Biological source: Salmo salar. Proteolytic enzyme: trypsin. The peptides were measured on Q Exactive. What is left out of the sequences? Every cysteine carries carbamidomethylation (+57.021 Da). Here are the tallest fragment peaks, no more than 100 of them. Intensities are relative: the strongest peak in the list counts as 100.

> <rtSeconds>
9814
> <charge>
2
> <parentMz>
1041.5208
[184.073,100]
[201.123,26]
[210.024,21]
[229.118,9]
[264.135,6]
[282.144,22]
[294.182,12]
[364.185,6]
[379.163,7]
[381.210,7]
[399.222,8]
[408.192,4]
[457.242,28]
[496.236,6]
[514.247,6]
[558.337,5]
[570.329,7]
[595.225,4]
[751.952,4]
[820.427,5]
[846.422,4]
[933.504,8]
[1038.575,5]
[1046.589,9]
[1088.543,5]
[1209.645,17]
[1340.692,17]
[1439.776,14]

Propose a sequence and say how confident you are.
DLDPTTVMYLLSYIYFK (confidence 90%)

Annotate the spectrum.
294.182  y(2)
457.242  y(3)
570.329  y(4)
820.427  y(6)
933.504  y(7)
1046.589  y(8)
1209.645  y(9)
1340.692  y(10)
1439.776  y(11)
229.118  b(2)
201.123  a(2)
364.185  internal LSY
399.222  internal PTTV
408.192  internal MYL

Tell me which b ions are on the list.
b2.